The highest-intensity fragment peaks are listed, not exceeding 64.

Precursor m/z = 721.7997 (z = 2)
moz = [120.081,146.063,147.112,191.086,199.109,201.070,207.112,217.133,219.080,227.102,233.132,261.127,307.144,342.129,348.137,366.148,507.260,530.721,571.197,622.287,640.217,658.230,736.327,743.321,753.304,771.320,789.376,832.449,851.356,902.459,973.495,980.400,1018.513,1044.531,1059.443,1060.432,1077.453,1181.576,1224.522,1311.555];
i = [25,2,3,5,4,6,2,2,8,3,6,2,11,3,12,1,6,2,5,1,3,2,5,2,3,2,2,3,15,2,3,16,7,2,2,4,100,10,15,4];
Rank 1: MSFPEDNDSIC(cam)K 99%
Modifications: carbamidomethylation on C11
Formula: C59H91N15O23S2
Calculated mass: 1441.5854 Da
Matched intensity: 83%
Bonds covered: 10 of 11
From protein: Pulmonary surfactant-associated protein B (LOC113497828, A0A7E5VYH6)
Protein positions: 208-219
Species: Trichoplusia ni
Residues whose order the peaks leave open: S9-I10
Peak identities: [(1077.45, "y9"), (120.08, "imm F"), (980.40, "y8"), (851.36, "y7"), (1224.52, "y10"), (348.14, "b3-18"), (307.14, "y2"), (219.08, "b2"), (201.07, "b2-18"), (507.26, "y4"), (571.20, "int. PEDND"), (191.09, "a2"), (736.33, "y6"), (199.11, "int. PE-28"), (1311.56, "y11"), (1060.43, "y9-17"), (227.10, "int. PE"), (342.13, "int. PED"), (147.11, "y1"), (1059.44, "y9-18"), (530.72, "y9-17^2"), (658.23, "int. PEDNDS"), (622.29, "y5"), (366.15, "b3")]

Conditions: The study covers Spodoptera frugiperda and Trichoplusia ni. Sample conditions: strain: High Five; material: cells; extract: tryptic peptides, high pH reversed-phase prefractionated; method: MaxQuant Andromeda peak list, HCD FTMS. The proteins had been digested by trypsin. Charge deconvolution was applied to those fragments whose charge was readable.